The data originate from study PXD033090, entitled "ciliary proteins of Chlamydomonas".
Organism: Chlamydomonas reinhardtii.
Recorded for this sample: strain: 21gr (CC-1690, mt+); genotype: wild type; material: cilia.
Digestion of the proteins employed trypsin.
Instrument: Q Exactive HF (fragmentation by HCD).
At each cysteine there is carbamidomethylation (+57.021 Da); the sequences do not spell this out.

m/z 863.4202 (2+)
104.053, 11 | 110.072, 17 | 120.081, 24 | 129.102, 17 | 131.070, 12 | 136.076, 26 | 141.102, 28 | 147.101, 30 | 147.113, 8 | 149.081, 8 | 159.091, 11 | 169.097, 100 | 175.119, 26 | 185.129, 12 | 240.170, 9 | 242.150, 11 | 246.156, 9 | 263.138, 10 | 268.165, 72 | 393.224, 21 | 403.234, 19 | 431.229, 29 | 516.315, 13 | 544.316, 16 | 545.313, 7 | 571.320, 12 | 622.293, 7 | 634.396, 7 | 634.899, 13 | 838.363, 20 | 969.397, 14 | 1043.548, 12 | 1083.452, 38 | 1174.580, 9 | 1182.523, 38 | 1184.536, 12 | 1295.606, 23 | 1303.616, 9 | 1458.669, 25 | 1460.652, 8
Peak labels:
  104.053 immonium M
  120.081 immonium F
  136.076 immonium Y
  141.102 a(2)
  169.097 b(2)
  175.119 y(1)
  240.170 a(3)
  246.156 y(2)
  263.138 int VY
  268.165 b(3)
  393.224 y(3)
  403.234 a(4)
  431.229 b(4)
  516.315 a(5)
  544.316 b(5)
  622.293 y(5)
  838.363 y(7)
  1083.452 y(9)
  1182.523 y(10)
  1295.606 y(11)
  1458.669 y(12)
Call: PAVYLVNMSENDFAR, 99%
PTMs: none; Elemental formula: C76H116N20O24S; Precursor mass error: +3.8 ppm; Cleavages seen: 10 of 14; Protein match: Obg-like ATPase 1 (CHLRE_02g104900v5, A8I495); Position in protein: 221-235; Species: Chlamydomonas reinhardtii; Observed mass: 1724.826 Da; Residues whose order the peaks leave open: P1-A2, N7-M8, S9-E10, N11-D12